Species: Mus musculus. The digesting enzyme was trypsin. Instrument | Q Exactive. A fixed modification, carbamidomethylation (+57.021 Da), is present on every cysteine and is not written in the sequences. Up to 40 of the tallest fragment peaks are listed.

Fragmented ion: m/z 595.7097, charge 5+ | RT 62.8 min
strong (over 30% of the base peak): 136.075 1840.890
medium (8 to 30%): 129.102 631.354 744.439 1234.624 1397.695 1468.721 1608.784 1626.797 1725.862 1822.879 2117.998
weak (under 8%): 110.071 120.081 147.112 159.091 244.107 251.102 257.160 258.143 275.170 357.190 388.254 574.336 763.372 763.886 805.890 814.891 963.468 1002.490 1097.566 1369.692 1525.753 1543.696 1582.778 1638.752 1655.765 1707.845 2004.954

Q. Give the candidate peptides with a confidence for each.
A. GKQEAHFSLVHYAGTVDYNILGWLQK
Estimated probability: 99%

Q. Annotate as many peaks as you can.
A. 1840.890 -> b17 | 136.075 -> Y immonium | 631.354 -> y5 | 1608.784 -> b15-H2O | 744.439 -> y6 | 1626.797 -> b15 | 1468.721 -> b13 | 1822.879 -> b17-H2O | 2117.998 -> b19 | 1234.624 -> b11 | 129.102 -> y1-H2O | 1397.695 -> b12 | 1725.862 -> b16 | 244.107 -> internal-GW | 1097.566 -> b10 | 357.190 -> internal-LGW | 110.071 -> H immonium | 159.091 -> W immonium | 1707.845 -> b16-H2O | 388.254 -> y3 | 763.372 -> b14++ | 258.143 -> y2-NH3 | 1369.692 -> a12 | 275.170 -> y2 | 147.112 -> y1 | 1525.753 -> b14 | 120.081 -> F immonium | 257.160 -> y2-H2O | 1002.490 -> b18++ | 574.336 -> y4

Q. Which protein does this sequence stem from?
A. Myosin-7 (Myh7, Q91Z83), residues 571 to 596.